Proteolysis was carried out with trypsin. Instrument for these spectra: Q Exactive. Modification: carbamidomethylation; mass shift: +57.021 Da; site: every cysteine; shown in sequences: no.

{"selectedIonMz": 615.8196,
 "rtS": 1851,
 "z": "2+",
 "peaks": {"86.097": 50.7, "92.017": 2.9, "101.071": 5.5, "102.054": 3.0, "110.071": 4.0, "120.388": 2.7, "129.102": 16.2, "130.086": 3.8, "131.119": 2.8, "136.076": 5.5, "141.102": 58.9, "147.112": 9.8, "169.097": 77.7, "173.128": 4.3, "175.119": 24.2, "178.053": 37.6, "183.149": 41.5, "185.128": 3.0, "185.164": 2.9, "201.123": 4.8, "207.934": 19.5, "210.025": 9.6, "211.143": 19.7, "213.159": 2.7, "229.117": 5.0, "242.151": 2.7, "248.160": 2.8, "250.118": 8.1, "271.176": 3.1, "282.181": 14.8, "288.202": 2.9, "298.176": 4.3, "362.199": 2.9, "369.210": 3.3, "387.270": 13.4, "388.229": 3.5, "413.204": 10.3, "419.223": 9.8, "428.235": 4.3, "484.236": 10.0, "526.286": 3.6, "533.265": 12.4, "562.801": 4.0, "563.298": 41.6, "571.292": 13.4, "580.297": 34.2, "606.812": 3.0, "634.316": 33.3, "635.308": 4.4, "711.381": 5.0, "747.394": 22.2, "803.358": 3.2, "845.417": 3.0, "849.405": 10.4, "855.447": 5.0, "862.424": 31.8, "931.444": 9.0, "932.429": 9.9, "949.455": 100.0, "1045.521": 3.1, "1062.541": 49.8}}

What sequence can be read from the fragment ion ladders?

With m/z 615.8196 and charge 2+, the precursor has a neutral mass of 1229.625 Da.

y fragments, read from the C-terminus, starting with one water and one proton (19.018):
y1 147.112: +128.094 = K
y2 248.160: +101.048 = T
y3 362.199: +114.039 = N
y4 419.223: +57.024 = G
y5 533.265: +114.042 = N
y6 634.316: +101.051 = T
y7 747.394: +113.078 = L/I
y8 862.424: +115.030 = D
y9 949.455: +87.031 = S
y10 1062.541: +113.086 = L/I
Taking the last y ion from MH+ leaves 168.09 = a gap that fits A + P (order open)

b ladder (N-terminus first), start = proton (1.007):
b2 169.097: +168.090 = a gap that fits A + P (order open)
b3 282.181: +113.084 = L/I
b4 369.210: +87.029 = S
b5 484.236: +115.026 = D

So far the sequence reads {168.090}LSDLTNGNTK, with masses in place of the unread parts. L stands for leucine or isoleucine, which have the same mass.

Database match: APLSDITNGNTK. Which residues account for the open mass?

168.090 = AP (calculated 168.090)
The whole peptide comes to 1229.625 Da, against 1229.625 measured.

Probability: 0.99
Peak annotations: 86.097 -> immonium L/I; 129.102 -> y1-H2O; 130.086 -> y1-NH3; 141.102 -> a2; 147.112 -> y1; 169.097 -> b2; 173.128 -> int. LS-CO; 183.149 -> int. PL-CO; 201.123 -> int. LS; 211.143 -> int. PL; 229.117 -> int. DI; 248.160 -> y2; 282.181 -> b3; 298.176 -> int. PLS; 362.199 -> y3; 369.210 -> b4; 413.204 -> int. PLSD; 419.223 -> y4; 484.236 -> b5; 526.286 -> int. PLSDI; 533.265 -> y5; 571.292 -> y11-H2O²⁺; 580.297 -> y11²⁺; 606.812 -> parent-H2O²⁺; 634.316 -> y6; 747.394 -> y7; 862.424 -> y8; 931.444 -> y9-H2O; 932.429 -> y9-NH3; 949.455 -> y9; 1045.521 -> y10-NH3; 1062.541 -> y10